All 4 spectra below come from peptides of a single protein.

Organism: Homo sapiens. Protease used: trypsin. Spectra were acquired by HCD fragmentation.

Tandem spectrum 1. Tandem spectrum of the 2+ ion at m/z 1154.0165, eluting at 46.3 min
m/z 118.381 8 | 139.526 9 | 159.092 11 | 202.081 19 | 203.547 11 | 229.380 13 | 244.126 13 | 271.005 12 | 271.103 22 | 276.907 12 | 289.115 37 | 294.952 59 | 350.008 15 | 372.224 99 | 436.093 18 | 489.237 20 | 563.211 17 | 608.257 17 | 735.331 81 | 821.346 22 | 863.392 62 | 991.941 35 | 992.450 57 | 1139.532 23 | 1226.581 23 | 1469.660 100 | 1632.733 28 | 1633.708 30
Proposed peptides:
1) SNSLSWYGGESYIQSM[Oxidation]EPGAK: 0.99
Peak assignments: y14 at 1469.660 | y4 at 372.224 | y7 at 735.331 | y8 at 863.392 | b3 at 289.115 | y15 at 1632.733 | y11 at 1226.581 | y10 at 1139.532 | b7-NH3 at 821.346 | b3-H2O at 271.103 | b5 at 489.237 | b2 at 202.081 | immonium W at 159.092

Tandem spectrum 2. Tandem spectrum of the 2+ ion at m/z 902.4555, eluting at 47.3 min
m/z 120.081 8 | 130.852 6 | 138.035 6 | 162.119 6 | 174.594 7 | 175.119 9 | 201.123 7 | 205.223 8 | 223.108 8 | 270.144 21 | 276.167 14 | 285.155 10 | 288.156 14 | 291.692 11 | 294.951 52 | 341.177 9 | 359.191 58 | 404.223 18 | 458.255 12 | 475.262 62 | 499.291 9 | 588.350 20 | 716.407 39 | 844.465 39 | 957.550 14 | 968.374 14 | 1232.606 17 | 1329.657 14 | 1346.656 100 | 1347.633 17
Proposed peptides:
1) SSIAVNN[Deamidated]C[Carbamidomethyl]IQQLAQTR: 0.95
Peak assignments: y11 at 1346.656 | y4 at 475.262 | b4 at 359.191 | y7 at 844.465 | y6 at 716.407 | b3-H2O at 270.144 | y5 at 588.350 | y3 at 404.223 | y10 at 1232.606 | y8 at 957.550 | y2 at 276.167 | b3 at 288.156 | b12 at 1329.657 | b5 at 458.255 | internal-AVN at 285.155 | y1 at 175.119 | b4-H2O at 341.177 | internal-SI at 201.123

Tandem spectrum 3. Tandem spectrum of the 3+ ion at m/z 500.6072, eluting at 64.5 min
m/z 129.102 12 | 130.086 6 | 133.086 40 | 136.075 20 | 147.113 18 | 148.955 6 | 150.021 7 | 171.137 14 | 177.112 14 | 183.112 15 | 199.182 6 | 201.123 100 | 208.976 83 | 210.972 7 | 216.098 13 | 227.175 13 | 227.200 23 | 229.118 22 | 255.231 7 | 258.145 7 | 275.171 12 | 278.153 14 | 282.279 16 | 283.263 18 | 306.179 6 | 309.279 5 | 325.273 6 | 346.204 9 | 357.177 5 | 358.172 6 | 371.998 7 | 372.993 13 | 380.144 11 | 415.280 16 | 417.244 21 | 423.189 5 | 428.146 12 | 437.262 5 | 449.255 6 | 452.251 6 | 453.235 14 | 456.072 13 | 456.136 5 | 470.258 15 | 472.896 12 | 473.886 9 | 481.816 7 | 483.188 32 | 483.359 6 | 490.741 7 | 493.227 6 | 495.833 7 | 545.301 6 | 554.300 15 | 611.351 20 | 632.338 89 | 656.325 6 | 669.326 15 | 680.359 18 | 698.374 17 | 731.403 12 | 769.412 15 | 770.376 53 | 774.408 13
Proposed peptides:
1) QVELLDAVSQAAQK: 0.99
Peak assignments: y6 at 632.338 | y4 at 417.244 | b6-H2O at 680.359 | y1 at 147.113 | b6 at 698.374 | b7 at 769.412 | b4 at 470.258 | b4-NH3 at 453.235 | y7 at 731.403 | y1-H2O at 129.102 | y2 at 275.171 | y3 at 346.204 | y2-NH3 at 258.145 | y1-NH3 at 130.086 | internal-SQAA at 358.172 | y5 at 545.301 | b4-H2O at 452.251 | b3 at 357.177

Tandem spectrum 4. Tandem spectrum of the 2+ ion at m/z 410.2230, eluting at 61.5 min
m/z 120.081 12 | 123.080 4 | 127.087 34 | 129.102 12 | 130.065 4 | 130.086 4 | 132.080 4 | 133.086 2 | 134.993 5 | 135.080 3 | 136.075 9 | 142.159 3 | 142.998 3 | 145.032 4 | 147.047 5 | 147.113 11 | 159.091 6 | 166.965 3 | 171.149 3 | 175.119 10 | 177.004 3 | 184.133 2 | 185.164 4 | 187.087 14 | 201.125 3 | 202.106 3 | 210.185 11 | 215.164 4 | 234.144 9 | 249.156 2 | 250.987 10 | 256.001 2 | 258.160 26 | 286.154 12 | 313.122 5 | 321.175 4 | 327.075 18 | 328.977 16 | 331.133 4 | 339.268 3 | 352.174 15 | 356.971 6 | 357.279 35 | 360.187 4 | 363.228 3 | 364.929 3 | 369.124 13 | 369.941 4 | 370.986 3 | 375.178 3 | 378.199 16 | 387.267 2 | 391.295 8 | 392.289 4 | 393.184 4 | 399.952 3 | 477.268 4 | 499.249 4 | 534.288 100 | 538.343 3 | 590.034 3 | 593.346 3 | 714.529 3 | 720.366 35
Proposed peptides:
1) VWGVGSSK: 0.99
Peak assignments: y6 at 534.288 | y7 at 720.366 | a2 at 258.160 | y4 at 378.199 | y7-NH3 2+ at 352.174 | y1-H2O at 129.102 | b2 at 286.154 | y1 at 147.113 | y2 at 234.144 | immonium W at 159.091 | y4-H2O at 360.187 | y3 at 321.175 | y5 at 477.268 | y1-NH3 at 130.086

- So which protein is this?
  Amyloid-beta A4 precursor protein-binding family B member 3 (APBB3, O95704).

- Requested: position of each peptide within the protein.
  SNSLSWYGGESYIQSMEPGAK (97-117), SSIAVNNCIQQLAQTR (139-154), VWGVGSSK (200-207), QVELLDAVSQAAQK (277-290).

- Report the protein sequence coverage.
  covered=59; length=486 residues; coverage=12%